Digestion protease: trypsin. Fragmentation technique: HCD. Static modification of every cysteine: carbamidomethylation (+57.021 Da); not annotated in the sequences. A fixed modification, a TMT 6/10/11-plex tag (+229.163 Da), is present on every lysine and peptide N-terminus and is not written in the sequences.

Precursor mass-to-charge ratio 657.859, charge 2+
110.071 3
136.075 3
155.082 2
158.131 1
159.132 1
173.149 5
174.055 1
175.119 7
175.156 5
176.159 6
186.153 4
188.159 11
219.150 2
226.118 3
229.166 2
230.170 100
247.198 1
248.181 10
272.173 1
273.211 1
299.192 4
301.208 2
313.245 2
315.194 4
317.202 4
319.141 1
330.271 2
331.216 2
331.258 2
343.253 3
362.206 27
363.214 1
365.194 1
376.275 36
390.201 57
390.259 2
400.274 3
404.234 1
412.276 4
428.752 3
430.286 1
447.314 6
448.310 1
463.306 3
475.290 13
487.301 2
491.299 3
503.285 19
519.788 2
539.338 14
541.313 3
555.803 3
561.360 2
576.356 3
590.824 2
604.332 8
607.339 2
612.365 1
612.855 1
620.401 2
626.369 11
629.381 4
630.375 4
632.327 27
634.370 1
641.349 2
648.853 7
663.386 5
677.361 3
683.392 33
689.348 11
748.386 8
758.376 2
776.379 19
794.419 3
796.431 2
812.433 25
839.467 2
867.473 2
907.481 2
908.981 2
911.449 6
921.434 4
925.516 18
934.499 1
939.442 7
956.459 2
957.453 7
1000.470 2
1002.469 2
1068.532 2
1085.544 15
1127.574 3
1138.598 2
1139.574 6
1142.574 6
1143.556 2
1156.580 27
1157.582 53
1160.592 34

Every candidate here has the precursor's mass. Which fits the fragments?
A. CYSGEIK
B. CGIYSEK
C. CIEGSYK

Result: C, CIEGSYK. Counting the matched b and y ions gives 4 for A, 4 for B and 12 for C.

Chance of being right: 99%
Assignments: immonium Y 136.075 | tag ion 230.170 | a(1) 362.206 | y(1) 376.275 | b(1) 390.201 | a(2) 475.290 | b(2) 503.285 | y(2) 539.338 | a(3) 604.332 | y(3) 626.369 | b(3) 632.327 | precursor-H2O++ 648.853 | y(4) 683.392 | b(4) 689.348 | a(5) 748.386 | b(5)-H2O 758.376 | b(5) 776.379 | y(5)-H2O 794.419 | y(5) 812.433 | a(6) 911.449 | b(6)-H2O 921.434 | y(6) 925.516 | b(6) 939.442